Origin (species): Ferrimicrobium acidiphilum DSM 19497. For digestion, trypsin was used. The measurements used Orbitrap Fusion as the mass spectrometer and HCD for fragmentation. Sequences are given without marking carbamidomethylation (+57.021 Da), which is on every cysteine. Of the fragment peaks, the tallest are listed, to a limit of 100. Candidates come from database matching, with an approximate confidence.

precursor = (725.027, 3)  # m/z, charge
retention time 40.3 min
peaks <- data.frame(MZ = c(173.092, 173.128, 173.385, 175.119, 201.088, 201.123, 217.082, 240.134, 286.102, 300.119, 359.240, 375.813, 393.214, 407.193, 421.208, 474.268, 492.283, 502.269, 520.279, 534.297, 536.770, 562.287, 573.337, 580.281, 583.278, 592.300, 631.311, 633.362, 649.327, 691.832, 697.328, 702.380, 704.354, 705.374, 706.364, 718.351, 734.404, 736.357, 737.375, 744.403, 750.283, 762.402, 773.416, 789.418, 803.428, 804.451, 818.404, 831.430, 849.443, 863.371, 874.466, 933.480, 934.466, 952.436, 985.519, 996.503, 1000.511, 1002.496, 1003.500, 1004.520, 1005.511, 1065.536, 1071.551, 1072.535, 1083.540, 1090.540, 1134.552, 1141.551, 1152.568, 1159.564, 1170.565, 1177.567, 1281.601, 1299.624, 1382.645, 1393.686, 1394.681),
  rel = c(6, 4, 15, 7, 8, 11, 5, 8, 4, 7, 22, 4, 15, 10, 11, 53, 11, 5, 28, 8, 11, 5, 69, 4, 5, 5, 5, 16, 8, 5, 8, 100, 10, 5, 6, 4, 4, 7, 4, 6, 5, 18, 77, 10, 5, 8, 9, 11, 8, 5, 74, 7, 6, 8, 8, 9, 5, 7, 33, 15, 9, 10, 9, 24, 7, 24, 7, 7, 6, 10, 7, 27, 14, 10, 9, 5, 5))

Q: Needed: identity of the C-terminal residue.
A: R, that is, arginine.

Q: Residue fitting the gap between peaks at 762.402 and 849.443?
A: The observed gap, 87.041, agrees with the residue mass of serine (S), 87.032.

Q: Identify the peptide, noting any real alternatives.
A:
- LSGYVLESFSSQ[Deamidated]TAEVDALR - 99%

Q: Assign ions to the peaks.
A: {"internal-TA": 173.092, "a(2)": 173.128, "y(1)": 175.119, "internal-AE": 201.088, "b(2)": 201.123, "internal-ES": 217.082, "b(3)-H2O": 240.134, "y(3)": 359.240, "a(4)": 393.214, "internal-SGYV": 407.193, "b(4)": 421.208, "y(4)": 474.268, "a(5)": 492.283, "b(5)-H2O": 502.269, "b(5)": 520.279, "y(10)-H2O 2+": 536.770, "y(5)": 573.337, "y(11)-H2O 2+": 580.281, "b(6)": 633.362, "y(13)-H2O 2+": 697.328, "y(6)": 702.380, "b(7)-H2O": 744.403, "b(7)": 762.402, "y(7)": 773.416, "y(15)-H2O 2+": 818.404, "b(8)-H2O": 831.430, "b(8)": 849.443, "y(8)": 874.466, "b(9)": 996.503, "y(9)": 1003.500, "b(10)-H2O": 1065.536, "y(10)-H2O": 1072.535, "b(10)": 1083.540, "y(10)": 1090.540, "b(11)-H2O": 1152.568, "y(11)-H2O": 1159.564, "b(11)": 1170.565, "y(11)": 1177.567, "b(12)-H2O": 1281.601, "b(12)": 1299.624, "b(13)-H2O": 1382.645}

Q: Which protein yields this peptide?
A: Bacterial extracellular solute-binding protein (FEAC_02050, A0A0D8FX36), residues 276 to 295.